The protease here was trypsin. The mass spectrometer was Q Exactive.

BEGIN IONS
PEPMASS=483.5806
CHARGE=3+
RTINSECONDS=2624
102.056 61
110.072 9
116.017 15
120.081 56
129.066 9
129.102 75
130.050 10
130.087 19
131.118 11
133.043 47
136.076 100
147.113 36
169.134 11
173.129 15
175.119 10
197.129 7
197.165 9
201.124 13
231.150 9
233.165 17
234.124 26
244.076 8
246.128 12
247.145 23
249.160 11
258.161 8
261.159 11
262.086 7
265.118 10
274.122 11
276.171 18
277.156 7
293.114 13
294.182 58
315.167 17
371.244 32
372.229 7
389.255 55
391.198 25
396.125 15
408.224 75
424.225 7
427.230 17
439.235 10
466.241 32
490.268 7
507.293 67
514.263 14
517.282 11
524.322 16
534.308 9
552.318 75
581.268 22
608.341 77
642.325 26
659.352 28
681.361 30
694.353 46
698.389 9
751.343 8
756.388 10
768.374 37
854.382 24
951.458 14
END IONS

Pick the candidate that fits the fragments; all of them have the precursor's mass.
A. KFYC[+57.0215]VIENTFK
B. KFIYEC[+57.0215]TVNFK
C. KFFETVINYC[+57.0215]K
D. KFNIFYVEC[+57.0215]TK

Answer: B (KFIYEC[+57.0215]TVNFK). For the b and y ions, the match counts are 4 for A, 10 for B, 3 for C and 2 for D.

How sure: very strong, 99%
Peak annotations:
m/z 147.113: y1
m/z 294.182: y2
m/z 408.224: y3
m/z 507.293: y4
m/z 608.341: y5
m/z 768.374: y6
m/z 276.171: b2
m/z 389.255: b3
m/z 552.318: b4
m/z 681.361: b5
m/z 129.102: y1-18
m/z 130.087: y1-17
m/z 277.156: y2-17
m/z 391.198: y3-17
m/z 490.268: y4-17
m/z 751.343: y6-17
m/z 258.161: b2-18
m/z 371.244: b3-18
m/z 372.229: b3-17
m/z 534.308: b4-18
m/z 524.322: a4
m/z 173.129: internal-TV-28
m/z 201.124: internal-TV
m/z 233.165: internal-FI-28
m/z 244.076: internal-C[+57.0215]T-18
m/z 261.159: internal-FI
m/z 262.086: internal-C[+57.0215]T
m/z 265.118: internal-YE-28
m/z 293.114: internal-YE
m/z 315.167: internal-TVN
m/z 424.225: internal-FIY
m/z 102.056: Imm-E
m/z 120.081: Imm-F
m/z 133.043: Imm-C(cam)
m/z 136.076: Imm-Y
Likely also present: LC[+57.0215]LDSGFR [z=2] - y1 175.119, b2 274.122, y4 466.241, y5 581.268, y6 694.353, y7 854.382